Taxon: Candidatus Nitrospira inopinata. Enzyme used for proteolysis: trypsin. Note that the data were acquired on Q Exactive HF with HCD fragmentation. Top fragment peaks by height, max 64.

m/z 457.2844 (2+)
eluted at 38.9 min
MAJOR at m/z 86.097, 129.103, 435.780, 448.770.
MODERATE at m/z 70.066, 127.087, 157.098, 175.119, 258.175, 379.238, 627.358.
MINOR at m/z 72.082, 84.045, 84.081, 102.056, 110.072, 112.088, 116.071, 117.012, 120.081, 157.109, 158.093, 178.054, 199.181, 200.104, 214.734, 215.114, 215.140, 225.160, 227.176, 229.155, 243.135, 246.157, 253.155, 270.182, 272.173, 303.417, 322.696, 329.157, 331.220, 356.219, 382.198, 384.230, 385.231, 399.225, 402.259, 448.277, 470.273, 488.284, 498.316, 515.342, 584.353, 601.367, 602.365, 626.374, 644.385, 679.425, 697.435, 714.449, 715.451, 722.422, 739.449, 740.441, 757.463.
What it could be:
- (carb)-LLEIRAR	more likely than not
Precursor neutral mass: 912.554 Da
Interpreted peaks:
* 175.119 = y1 +R
* 246.157 = y2 +A
* 402.259 = y3 +R
* 515.342 = y4 +I
* 258.175 = y4++
* 644.385 = y5 +E
* 322.696 = y5++
* 757.463 = y6 +L
* 379.238 = y6++
* 157.098 = b1 +(carb)-L
* 270.182 = b2 +L
* 399.225 = b3 +E
* 739.449 = b6 +IRA
* 157.109 = y1-H2O
* 158.093 = y1-NH3
* 385.231 = y3-NH3
* 498.316 = y4-NH3
* 626.374 = y5-H2O
* 627.358 = y5-NH3
* 740.441 = y6-NH3
* 722.422 = b6-NH3
* 129.103 = a1
* 448.277 = precursor-H2O++
* 448.770 = precursor-NH3++
* 215.140 = int(LE-CO)
* 243.135 = int(LE)
* 356.219 = int(LEI)
* 470.273 = int(EIRA)
* 84.045 = imm. E-H2O
* 86.097 = imm. L/I
* 102.056 = imm. E
* 112.088 = imm. R-NH3